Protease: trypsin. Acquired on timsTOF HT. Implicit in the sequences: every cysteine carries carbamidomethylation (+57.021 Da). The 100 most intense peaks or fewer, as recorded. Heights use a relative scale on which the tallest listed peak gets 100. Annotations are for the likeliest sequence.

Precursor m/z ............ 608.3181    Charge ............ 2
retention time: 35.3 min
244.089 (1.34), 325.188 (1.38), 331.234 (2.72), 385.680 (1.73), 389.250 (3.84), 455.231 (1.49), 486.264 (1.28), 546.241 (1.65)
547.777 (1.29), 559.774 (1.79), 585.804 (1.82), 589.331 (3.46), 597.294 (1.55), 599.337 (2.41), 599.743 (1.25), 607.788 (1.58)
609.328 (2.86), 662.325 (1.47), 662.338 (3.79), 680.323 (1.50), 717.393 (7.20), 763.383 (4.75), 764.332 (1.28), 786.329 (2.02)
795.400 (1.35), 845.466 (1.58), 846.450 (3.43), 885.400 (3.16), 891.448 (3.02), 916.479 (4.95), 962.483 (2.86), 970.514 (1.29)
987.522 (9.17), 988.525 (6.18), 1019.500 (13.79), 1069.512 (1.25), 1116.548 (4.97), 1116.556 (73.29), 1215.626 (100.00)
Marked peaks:
mz,ion
331.234,y3
662.338,y6
763.383,y7
891.448,y8
962.483,y9
1019.500,y10
1116.556,y11
325.188,b4
885.400,b9
1069.512,b11
1215.626,parent
Call: VPGAQTSEDLAK
How sure: 99%
Monoisotopic mass: 1214.6143 Da; Precursor mass error: +6.1 ppm; Backbone bonds with an ion: 8 of 11; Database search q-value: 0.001; Observed mass: 1214.622 Da; Residues whose order the peaks leave open: S7-D9, L10-A11
Probably mixed in: EVAAQQAELTR (2+, m/z 608.32): y3 389.250, y5 589.331, y6 717.393, y9 987.522